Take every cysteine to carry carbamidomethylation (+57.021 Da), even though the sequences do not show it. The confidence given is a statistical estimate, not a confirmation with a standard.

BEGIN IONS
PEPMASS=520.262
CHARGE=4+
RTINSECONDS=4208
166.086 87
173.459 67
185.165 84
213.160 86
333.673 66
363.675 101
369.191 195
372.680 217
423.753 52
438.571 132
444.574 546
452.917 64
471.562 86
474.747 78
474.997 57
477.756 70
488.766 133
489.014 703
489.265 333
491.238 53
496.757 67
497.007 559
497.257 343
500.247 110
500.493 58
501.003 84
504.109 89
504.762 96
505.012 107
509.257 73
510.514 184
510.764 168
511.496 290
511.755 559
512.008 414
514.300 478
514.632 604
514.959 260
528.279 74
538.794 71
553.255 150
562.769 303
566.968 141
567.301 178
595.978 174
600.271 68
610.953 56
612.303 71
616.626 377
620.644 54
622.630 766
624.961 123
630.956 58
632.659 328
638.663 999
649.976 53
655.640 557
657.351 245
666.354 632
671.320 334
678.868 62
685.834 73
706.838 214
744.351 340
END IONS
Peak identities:
  562.77 y9²⁺
  612.30 y10²⁺ +V
  685.83 y11²⁺ +F
  491.24 y12³⁺ +T
  622.63 y16³⁺
  213.16 b2 +LV
  477.76 b9²⁺
  528.28 b10²⁺ +T
  185.17 a2
Interpretation: LVEAHGTFVTATCTVCRR, probability 0.90
Chemical formula: C87H144N28O27S2 | Calculated mass: 2077.0197 Da | Bonds covered: 6 of 17 | Order not shown by the fragments: L1-V2, E3-G6, A11-R18

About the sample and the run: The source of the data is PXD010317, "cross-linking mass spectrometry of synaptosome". Organism(s): Mus musculus. The sample: run type: fraction series; strain: C57BL/6; material: hippocampus; extract: synaptosome fraction; treatment: DSSO cross-linking; fraction: SCX fraction 19. The digestion used trypsin. Instrument: LTQ Orbitrap Elite, CID.